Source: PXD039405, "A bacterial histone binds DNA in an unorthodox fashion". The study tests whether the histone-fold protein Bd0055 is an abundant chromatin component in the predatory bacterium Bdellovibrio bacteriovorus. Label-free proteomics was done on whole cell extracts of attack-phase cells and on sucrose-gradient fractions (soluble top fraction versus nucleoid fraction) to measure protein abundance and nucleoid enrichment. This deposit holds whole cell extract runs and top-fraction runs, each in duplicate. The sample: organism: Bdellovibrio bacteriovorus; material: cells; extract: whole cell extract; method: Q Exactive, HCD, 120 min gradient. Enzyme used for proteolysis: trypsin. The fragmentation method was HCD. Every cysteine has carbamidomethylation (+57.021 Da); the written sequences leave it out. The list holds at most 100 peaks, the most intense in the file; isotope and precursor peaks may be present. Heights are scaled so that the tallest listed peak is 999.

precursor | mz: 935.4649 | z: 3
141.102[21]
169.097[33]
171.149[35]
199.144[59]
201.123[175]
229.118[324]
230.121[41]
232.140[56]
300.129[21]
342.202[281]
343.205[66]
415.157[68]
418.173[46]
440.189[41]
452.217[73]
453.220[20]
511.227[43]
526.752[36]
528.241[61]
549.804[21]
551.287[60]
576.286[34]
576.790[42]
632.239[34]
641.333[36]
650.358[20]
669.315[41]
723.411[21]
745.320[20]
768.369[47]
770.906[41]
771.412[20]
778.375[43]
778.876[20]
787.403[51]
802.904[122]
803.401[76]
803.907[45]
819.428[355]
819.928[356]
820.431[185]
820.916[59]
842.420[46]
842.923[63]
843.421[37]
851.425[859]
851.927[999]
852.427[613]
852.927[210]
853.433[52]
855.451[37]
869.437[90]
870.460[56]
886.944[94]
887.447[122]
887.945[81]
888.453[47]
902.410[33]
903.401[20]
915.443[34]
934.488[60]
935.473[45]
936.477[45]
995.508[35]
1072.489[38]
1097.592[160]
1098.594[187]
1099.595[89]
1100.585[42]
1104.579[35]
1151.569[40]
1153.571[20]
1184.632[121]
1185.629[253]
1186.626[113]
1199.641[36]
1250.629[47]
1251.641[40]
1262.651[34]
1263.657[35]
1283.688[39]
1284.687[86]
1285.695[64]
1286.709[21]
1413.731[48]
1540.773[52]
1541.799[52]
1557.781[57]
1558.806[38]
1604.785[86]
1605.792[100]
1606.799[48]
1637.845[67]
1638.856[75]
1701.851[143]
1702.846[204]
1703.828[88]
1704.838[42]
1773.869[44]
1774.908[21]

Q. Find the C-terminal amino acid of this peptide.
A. That is lysine (K).

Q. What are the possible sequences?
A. DLILDGGNAYAPPGGMGTAVFHVVSM(+15.99)AK
Confidence in the match: secure

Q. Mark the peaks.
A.
| m/z | ion |
|---|---|
| 452.22 | y4 |
| 551.29 | y5 +V |
| 650.36 | y6 +V |
| 787.40 | y7 +H |
| 1104.58 | y10 +AVF |
| 1262.65 | y12 +GT |
| 1604.79 | y16 |
| 802.90 | y16++ |
| 1701.85 | y17 +P |
| 851.43 | y17++ |
| 886.94 | y18++ +A |
| 229.12 | b2 +DL |
| 342.20 | b3 +I |
| 869.44 | b9 |
| 723.41 | y7-CH4SO |
| 1637.85 | y17-CH4SO |
| 819.43 | y17-CH4SO++ |
| 842.42 | y17-H2O++ |
| 842.92 | y17-NH3++ |
| 201.12 | a2 |
| 300.13 | internal GGNA |
| 230.12 | b2 iso1 |
| 343.21 | b3 iso1 |
| 453.22 | y4 iso1 |
| 803.40 | y16++ iso1 |
| 803.91 | y16++ iso2 |
| 819.93 | y17-CH4SO++ iso1 |
| 820.43 | y17-CH4SO++ iso2 |
| 843.42 | y17-NH3++ iso1 |
| 851.93 | y17++ iso1 |
| 852.43 | y17++ iso2 |
| 852.93 | y17++ iso3 |
| 887.45 | y18++ iso1 |
| 887.95 | y18++ iso2 |
| 888.45 | y18++ iso3 |
| 1263.66 | y12 iso1 |
| 1605.79 | y16 iso1 |
| 1606.80 | y16 iso2 |
| 1638.86 | y17-CH4SO iso1 |
| 1702.85 | y17 iso1 |